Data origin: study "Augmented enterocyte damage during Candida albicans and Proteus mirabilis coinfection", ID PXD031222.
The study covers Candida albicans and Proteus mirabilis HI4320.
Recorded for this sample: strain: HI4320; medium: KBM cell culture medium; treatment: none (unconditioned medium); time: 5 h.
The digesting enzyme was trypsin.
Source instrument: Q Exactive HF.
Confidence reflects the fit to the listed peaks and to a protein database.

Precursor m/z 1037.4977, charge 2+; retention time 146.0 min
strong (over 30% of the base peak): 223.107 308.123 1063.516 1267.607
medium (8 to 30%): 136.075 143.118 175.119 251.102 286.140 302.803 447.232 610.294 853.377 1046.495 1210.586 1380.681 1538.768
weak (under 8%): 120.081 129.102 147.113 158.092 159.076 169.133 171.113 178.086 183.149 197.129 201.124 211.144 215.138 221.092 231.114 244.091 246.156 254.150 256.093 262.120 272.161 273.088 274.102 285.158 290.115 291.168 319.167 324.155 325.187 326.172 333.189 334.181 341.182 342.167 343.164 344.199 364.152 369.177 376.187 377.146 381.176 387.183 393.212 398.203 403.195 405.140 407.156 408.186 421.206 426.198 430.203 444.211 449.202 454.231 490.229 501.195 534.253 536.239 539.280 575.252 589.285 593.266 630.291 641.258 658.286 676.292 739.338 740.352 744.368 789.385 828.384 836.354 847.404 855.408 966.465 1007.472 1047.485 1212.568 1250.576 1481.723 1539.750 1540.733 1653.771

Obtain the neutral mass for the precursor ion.
From (m/z − 1.00728) × 2 we get 2072.981 Da.

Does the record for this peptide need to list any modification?
No modifications to list.

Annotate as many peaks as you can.
120.08: imm F, 136.08: imm Y, 143.12: GL-CO internal, 158.09: y1-NH3, 159.08: GT internal, 171.11: GL internal, 175.12: y1, 183.15: PI-CO internal, 197.13: TL-H2O internal, 211.14: PI internal, 215.14: TL internal, 221.09: YG internal, 223.11: a2, 244.09: NE internal, 246.16: y2, 251.10: b2, 254.15: GTL-H2O internal, 256.09: DGT-H2O internal, 272.16: GTL internal, 274.10: DGT internal, 286.14: GLD internal, 290.12: b3-H2O, 308.12: b3, 325.19: PIN internal, 333.19: y3, 343.16: GLDG internal, 393.21: a4, 403.20: b4-H2O, 407.16: NEY internal, 421.21: b4, 430.20: y4-NH3, 447.23: y4, 449.20: YGLD internal, 454.23: PINE internal, 536.24: b5, 575.25: b6-H2O, 610.29: y5, 676.29: b7-H2O, 739.34: y6, 789.39: b8-H2O, 836.35: y7-NH3, 853.38: y7, 966.47: y8, 1046.50: y9-NH3, 1063.52: y9, 1210.59: y10, 1250.58: y11-NH3, 1267.61: y11, 1380.68: y12, 1481.72: y13, 1538.77: y14, 1653.77: y15

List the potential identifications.
SYGLDGTLGFPINEYNSAR
Reliability: 99%
Other contenders: -